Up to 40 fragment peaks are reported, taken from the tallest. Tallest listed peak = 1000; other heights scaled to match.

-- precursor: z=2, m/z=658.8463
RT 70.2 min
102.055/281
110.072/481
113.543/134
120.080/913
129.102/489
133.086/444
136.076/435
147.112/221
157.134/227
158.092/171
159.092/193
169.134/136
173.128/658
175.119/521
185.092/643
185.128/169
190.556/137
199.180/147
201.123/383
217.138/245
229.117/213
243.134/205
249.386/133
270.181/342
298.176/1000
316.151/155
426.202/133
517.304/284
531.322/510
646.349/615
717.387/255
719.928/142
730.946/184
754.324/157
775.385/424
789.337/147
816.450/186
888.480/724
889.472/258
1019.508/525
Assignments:
102.055 immonium E
157.134 int(AL-CO)
158.092 y1-NH3
175.119 y1
185.092 b2
185.128 int(AL)
243.134 int(LE)
270.181 a3
298.176 b3
531.322 y5
646.349 y6
775.385 y7
888.480 y8
1019.508 y9
Proposed peptide: (ac)-AALMLEDGSVLR
Assignment confidence: near certain
Mods: acetylation on the N-terminus
Chemical formula: C56H97N15O19S
Error: -1.9 ppm
Backbone bonds with an ion: 7 of 11
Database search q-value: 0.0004
Source protein: Multifunctional protein CAD (CAD, A0A8C0MFG4)
Protein positions: 2-13
Organism: Canis lupus
Neutral mass: 1315.678 Da

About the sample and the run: Source species: Canis lupus familiaris. Sample details: strain: MDCK; material: cells; genotype: FLAG-tagged ASK1 stable expression with tetracycline-inducible Scrib shRNA; extract: biotin switch, anti-FLAG immunoprecipitation of ASK1, trypsin digest. The protease here was trypsin. Recorded on Q Exactive.